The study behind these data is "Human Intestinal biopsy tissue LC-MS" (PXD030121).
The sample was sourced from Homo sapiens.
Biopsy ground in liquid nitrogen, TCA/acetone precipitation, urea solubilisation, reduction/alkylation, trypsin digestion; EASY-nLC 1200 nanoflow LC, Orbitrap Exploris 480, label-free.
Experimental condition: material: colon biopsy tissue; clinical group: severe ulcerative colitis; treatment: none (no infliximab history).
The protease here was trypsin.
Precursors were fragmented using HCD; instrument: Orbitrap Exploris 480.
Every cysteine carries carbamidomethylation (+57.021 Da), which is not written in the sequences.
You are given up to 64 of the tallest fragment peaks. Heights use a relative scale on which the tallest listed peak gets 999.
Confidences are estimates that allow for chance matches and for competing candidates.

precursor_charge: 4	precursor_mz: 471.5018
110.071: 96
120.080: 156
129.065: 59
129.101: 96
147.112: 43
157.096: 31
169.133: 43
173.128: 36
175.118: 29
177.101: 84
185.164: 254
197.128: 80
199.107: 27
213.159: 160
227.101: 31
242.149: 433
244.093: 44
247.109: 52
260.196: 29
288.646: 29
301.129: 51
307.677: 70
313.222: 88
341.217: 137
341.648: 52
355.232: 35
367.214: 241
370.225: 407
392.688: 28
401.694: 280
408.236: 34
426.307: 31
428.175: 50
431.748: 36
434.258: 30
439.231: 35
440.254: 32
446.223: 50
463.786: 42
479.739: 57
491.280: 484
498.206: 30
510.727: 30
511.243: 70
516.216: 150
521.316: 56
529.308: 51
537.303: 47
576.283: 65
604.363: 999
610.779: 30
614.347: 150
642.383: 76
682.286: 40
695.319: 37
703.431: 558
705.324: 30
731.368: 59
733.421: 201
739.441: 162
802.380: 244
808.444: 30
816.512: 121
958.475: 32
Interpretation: K(+43.01)HVLFGTVGVPEHTYR (0.85); anything else (0.15)
Mods: carbamylation on K1
Cleavages seen: 8 of 15
Protein: Thy-1 membrane glycoprotein (THY1, P04216)
Taxon: Homo sapiens
Observed mass: 1881.978 Da
Identified fragments: 401.694 [y6^2+]; 802.380 [y6]; 120.080 [F immonium]; 110.071 [H immonium]; 576.283 [y4]; 479.739 [y8^2+]; 521.316 [b4]; 439.231 [y3]; 408.236 [b3]; 958.475 [y8]; 808.444 [b7-18]; 705.324 [y5]; 175.118 [y1]; 288.646 [y4^2+]; 392.688 [y6-18^2+]